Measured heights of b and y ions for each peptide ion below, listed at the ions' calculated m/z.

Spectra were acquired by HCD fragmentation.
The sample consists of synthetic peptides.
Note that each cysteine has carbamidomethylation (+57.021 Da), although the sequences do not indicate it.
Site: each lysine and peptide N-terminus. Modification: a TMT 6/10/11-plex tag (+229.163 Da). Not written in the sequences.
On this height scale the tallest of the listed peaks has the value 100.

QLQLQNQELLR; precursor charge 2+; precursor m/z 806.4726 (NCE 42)
175.119 (81%) "y1"
288.203 (11%) "y2"
358.229 (100%) "b1"
401.287 (23%) "y3"
471.313 (40%) "b2"
530.330 (6%) "y4"
599.371 (59%) "b3"
658.388 (4%) "y5"
712.456 (19%) "b4"
772.431 (5%) "y6"
840.514 (11%) "b5"
900.490 (4%) "y7"
954.557 (5%) "b6"
1013.574 (6%) "y8"
1082.616 (2%) "b7"
1141.632 (3%) "y9"
1211.658 (2%) "b8"
1254.716 (6%) "y10"

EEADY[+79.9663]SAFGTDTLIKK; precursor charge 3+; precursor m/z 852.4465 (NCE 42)
359.213 (69%) "b1"
367.270 (12%) "y2(2+)"
376.276 (86%) "y1"
423.812 (15%) "y3(2+)"
480.355 (12%) "y4(2+)"
488.255 (66%) "b2"
530.878 (52%) "y5(2+)"
559.292 (29%) "b3"
588.392 (8%) "y6(2+)"
638.916 (4%) "y7(2+)"
667.426 (11%) "y8(2+)"
674.319 (100%) "b4"
733.534 (37%) "y2"
740.961 (9%) "y9(2+)"
776.479 (4%) "y10(2+)"
819.995 (2%) "y11(2+)"
846.618 (18%) "y3"
917.349 (18%) "b5"
959.702 (7%) "y4"
1004.381 (15%) "b6"
1060.749 (9%) "y5"
1075.418 (22%) "b7"
1175.776 (6%) "y6"
1222.487 (7%) "b8"
1276.824 (4%) "y7"
1279.508 (3%) "b9"
1333.846 (8%) "y8"
1480.914 (4%) "y9"
1495.583 (4%) "b11"
1551.951 (2%) "y10"

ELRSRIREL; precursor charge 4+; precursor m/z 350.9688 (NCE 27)
310.526 (61%) "y7(3+)"
348.221 (100%) "y8(3+)"
358.219 (3%) "b4(2+)"
359.213 (50%) "b1"
380.910 (6%) "b7(3+)"
387.235 (11%) "y6(2+)"
417.246 (3%) "y3"
423.924 (6%) "b8(3+)"
436.269 (3%) "b5(2+)"

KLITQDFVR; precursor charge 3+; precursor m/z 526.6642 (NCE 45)
175.119 (100%) "y1"
274.187 (10%) "y2"
294.218 (51%) "b1(2+)"
350.760 (47%) "b2(2+)"
407.302 (37%) "b3(2+)"
421.256 (83%) "y3"
457.826 (21%) "b4(2+)"
521.855 (16%) "b5(2+)"
536.283 (10%) "y4"
579.368 (89%) "b6(2+)"
587.428 (14%) "b1"
652.903 (2%) "b7(2+)"
664.341 (7%) "y5"
700.512 (7%) "b2"
765.389 (22%) "y6"
813.596 (4%) "b3"
878.473 (13%) "y7"
914.644 (2%) "b4"
991.557 (16%) "y8"
1157.729 (4%) "b6"